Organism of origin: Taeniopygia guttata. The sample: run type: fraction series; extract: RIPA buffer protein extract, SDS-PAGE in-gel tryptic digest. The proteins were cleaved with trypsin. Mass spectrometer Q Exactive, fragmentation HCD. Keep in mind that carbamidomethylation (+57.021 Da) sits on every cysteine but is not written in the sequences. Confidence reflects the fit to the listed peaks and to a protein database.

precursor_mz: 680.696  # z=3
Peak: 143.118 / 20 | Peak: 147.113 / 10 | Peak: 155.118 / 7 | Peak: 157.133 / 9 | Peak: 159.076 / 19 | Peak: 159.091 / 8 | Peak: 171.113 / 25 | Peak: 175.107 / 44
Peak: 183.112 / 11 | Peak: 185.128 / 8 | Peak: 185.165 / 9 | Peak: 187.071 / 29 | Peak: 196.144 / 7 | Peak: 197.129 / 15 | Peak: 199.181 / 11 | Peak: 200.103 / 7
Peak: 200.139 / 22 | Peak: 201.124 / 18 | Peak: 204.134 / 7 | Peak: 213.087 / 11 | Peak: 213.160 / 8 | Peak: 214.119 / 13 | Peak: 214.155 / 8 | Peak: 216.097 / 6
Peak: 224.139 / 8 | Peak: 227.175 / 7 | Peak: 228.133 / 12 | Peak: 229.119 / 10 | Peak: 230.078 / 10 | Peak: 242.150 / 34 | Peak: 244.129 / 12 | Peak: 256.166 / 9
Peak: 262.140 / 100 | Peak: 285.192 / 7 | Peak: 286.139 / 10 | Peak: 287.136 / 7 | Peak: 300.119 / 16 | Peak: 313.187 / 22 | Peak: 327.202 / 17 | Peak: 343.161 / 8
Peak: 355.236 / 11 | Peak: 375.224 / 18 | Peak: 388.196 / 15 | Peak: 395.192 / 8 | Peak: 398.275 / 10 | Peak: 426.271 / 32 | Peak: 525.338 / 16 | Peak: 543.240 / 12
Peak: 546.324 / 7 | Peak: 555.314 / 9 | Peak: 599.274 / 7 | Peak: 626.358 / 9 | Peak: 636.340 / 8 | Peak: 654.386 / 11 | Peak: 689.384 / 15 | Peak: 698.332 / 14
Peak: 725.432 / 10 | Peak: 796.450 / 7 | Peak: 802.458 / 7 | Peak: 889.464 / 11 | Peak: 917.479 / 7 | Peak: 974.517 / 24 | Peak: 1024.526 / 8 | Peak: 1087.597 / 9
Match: VAAALVEAANNVDDLAGALSK(+27.99) (prob. 0.85); alternatively VAAALVEAANNVDDLAGALS(+27.99)K (prob. 0.05)
Too few site-determining ions to place the modification firmly.
Chemical formula: C87H146N24O32; Theoretical neutral mass: 2039.0535 Da; Intensity explained: 56%; Bonds covered: 10 of 20; Precursor neutral mass: 2039.066 Da
Peak identities, taking the likeliest candidate: 175.107 -> y1 | 262.140 -> y2 | 375.224 -> y3 | 171.113 -> b2 | 242.150 -> b3 | 313.187 -> b4 | 426.271 -> b5 | 525.338 -> b6 | 654.386 -> b7 | 796.450 -> b9 | 244.129 -> y2-H2O | 224.139 -> b3-H2O | 143.118 -> a2 | 214.155 -> a3 | 285.192 -> a4 | 398.275 -> a5 | 157.133 -> internal AL-CO | 183.112 -> internal LS-H2O | 185.128 -> internal AL | 185.165 -> internal LV-CO | 200.103 -> internal AGA | 201.124 -> internal LS | 213.160 -> internal LV | 214.119 -> internal NV | 229.119 -> internal VE | 256.166 -> internal AAL | 327.202 -> internal AAAL | 355.236 -> internal AALV